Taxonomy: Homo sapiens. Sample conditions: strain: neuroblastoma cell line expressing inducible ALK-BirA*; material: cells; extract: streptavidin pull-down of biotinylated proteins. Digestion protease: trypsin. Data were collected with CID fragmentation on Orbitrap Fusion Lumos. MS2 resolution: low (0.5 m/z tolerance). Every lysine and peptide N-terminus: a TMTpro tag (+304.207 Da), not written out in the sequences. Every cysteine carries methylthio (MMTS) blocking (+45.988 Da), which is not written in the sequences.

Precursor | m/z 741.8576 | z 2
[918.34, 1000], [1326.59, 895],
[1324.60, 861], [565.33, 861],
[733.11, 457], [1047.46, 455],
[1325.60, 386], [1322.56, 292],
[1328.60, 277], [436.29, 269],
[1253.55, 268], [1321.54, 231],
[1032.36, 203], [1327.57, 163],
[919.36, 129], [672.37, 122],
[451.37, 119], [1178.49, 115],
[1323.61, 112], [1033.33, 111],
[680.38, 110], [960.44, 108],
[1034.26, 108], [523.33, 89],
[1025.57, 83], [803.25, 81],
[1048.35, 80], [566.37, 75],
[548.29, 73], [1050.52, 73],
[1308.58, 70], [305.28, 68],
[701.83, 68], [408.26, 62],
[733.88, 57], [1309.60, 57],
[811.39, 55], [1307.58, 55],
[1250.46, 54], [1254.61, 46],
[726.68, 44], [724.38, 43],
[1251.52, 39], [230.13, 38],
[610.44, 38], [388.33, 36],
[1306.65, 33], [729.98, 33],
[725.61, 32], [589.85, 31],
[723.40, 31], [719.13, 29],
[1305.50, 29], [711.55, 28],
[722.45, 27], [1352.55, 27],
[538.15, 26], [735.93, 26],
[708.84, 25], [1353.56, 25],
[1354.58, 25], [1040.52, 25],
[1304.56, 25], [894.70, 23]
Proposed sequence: MSCMDNK
Assignment confidence: secure
Alternatives: none found
Mods: only the fixed ones
Elemental formula: C47[13C]14H105N11[15N]4O18S4
Calculated monoisotopic mass: 1481.6996 Da
Precursor error: +0.7 ppm
Matched intensity: 47%
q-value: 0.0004
From protein: Filamin-A (FLNA, P21333)
Residues: 1400-1406
Taxon: Homo sapiens
Matched peaks:
| m/z | ion |
|---|---|
| 451.37 | y1+ |
| 565.33 | y2+ |
| 680.38 | y3+ |
| 811.39 | y4+ |
| 960.44 | y5+ |
| 1047.46 | y6+ |
| 436.29 | b1+ |
| 523.33 | b2+ |
| 672.37 | b3+ |
| 803.25 | b4+ |
| 918.34 | b5+ |
| 1032.36 | b6+ |
| 548.29 | y2-NH3+ |
| 408.26 | a1+ |
| 733.11 | parent-H2O++ |
| 566.37 | y2+ isotope |
| 919.36 | b5+ isotope |
| 1033.33 | b6+ isotope |
| 1048.35 | y6+ isotope |